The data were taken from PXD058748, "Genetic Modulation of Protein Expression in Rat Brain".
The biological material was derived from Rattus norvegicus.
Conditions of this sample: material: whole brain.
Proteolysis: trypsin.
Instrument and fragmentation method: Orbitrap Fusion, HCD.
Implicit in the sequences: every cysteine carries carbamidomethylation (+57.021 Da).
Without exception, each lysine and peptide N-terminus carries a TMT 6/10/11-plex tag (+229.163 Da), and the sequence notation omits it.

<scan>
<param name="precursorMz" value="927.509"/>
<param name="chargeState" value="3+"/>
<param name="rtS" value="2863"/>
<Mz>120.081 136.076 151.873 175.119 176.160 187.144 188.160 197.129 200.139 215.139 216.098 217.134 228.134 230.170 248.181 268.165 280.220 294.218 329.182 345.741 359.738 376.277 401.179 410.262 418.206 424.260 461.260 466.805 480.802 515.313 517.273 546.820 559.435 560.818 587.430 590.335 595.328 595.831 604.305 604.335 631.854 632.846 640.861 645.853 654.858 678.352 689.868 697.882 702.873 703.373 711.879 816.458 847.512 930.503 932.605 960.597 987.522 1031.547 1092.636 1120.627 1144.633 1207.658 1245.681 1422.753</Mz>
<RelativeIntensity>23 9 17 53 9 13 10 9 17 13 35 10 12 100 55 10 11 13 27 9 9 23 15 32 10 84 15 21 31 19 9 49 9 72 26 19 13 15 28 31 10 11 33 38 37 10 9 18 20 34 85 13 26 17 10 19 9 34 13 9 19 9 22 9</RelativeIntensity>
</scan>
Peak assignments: 175.12 [y1], 418.21 [y3], 517.27 [y4], 604.31 [y5], 703.37 [y6], 816.46 [y7], 930.50 [y8], 1031.55 [y9], 1144.63 [y10], 1245.68 [y11], 587.43 [b1], 294.22 [b1++], 359.74 [b2++], 847.51 [b3], 424.26 [b3++], 960.60 [b4], 480.80 [b4++], 1120.63 [b5], 560.82 [b5++], 1207.66 [b6], 604.34 [b6++], 654.86 [b7++], 1422.75 [b8], 711.88 [b8++], 401.18 [y3-NH3], 595.33 [b6-H2O++], 645.85 [b7-H2O++], 702.87 [b8-H2O++], 559.44 [a1], 932.61 [a4], 1092.64 [a5], 187.14 [int. IT-CO], 197.13 [int. IT-H2O], 200.14 [int. NI-CO], 215.14 [int. IT], 216.10 [int. TN], 228.13 [int. NI], 329.18 [int. TNI], 230.17 [tag ion], 595.83 [b6-H2O++ M+1]
Sequence: KMELCSTNITLTNLVSVNER
Reliability: confident, 99%
PTMs: only the fixed ones
Elemental formula: C112[13C]8H208N30[15N]2O38S2
Calculated monoisotopic mass: 2779.4978 Da
Matched intensity: 71%
Bond coverage: 18 of 19
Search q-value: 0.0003
Neutral mass: 2779.505 Da